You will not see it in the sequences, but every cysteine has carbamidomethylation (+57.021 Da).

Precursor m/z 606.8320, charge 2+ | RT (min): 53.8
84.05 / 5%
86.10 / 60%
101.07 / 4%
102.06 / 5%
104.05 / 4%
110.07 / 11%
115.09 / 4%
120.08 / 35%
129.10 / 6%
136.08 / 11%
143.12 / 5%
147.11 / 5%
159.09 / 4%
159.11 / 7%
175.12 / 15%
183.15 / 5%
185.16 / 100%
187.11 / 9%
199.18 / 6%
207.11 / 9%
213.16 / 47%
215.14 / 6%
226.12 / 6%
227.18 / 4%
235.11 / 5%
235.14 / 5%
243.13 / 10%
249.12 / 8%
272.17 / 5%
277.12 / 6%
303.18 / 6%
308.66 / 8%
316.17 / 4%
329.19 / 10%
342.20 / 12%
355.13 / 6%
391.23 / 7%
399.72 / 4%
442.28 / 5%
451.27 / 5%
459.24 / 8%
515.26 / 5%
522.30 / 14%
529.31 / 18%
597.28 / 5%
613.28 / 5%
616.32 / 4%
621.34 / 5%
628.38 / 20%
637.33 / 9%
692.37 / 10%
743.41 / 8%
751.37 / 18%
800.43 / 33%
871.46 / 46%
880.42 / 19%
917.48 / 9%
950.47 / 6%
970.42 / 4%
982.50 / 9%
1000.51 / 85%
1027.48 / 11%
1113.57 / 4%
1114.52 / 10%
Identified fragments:
y_1 175.12
y_2 272.17
y_3 329.19
y_4 442.28
y_5 529.31
y_6 628.38
y_7 743.41
y_8 800.43
y_9 871.46
y_10 1000.51
b_2 213.16
b_3 342.20
y_10-18 982.50
a_2 185.16
VS-28 internal 159.11
VS internal 187.11
IE-28 internal 215.14
IE internal 243.13
E-18 immonium 84.05
L/I immonium 86.10
E immonium 102.06
Peptide call: VIEAGDVSLGPR
Match confidence: confident
Next best: none close
Elemental formula: C52H89N15O18 | Calculated monoisotopic mass: 1211.6510 Da | Precursor error: -1.3 ppm | Intensity explained: 61% | Backbone bonds with an ion: 10 of 11 | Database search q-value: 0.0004 | Protein match: biotin--[biotin carboxyl-carrier protein] ligase (F7D13_06340, A0ABX6EFW3) | Residues the ladder does not order: V1-I2
Likely also present: HLVHEVTSPQAFEGLR (3+, m/z 607.32): b_5 616.32, y_5 621.34, y_6 692.37, y_8 917.48

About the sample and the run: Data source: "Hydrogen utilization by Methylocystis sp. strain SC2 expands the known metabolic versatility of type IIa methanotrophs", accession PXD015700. Organism(s): Methylocystis hydrogenophila. The proteins underwent trypsin digestion. What were the spectra measured on? Q Exactive.